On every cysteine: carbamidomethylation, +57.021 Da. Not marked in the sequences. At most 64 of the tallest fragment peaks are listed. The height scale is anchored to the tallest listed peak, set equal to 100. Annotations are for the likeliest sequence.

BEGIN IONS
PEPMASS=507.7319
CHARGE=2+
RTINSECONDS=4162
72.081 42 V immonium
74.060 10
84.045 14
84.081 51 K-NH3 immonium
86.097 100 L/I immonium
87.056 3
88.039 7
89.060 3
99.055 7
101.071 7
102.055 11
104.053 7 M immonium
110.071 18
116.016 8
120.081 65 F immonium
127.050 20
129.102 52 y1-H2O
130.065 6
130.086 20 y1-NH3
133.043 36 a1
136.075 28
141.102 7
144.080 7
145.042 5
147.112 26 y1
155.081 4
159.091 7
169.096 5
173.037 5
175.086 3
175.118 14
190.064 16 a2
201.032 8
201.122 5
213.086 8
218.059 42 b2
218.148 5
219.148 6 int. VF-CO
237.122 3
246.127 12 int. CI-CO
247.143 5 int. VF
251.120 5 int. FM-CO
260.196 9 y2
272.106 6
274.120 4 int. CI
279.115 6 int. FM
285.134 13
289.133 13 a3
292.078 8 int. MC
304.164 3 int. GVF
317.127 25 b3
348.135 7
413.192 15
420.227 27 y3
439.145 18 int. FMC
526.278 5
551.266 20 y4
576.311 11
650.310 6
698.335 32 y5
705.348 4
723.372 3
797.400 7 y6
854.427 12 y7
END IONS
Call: CGVFMCIK [confident]
Modified residues: only the fixed ones; Calculated monoisotopic mass: 1013.4497 Da; Share of listed intensity explained: 69%; Backbone bonds with an ion: 7 of 7; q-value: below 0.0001

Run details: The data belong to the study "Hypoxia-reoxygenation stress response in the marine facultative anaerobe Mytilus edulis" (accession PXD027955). The sample was taken from Mytilus edulis. Sample details: material: digestive gland mitochondria; extract: phosphoprotein enrichment; treatment: normoxic control. Protein cleavage by trypsin. Acquisition was done on Q Exactive.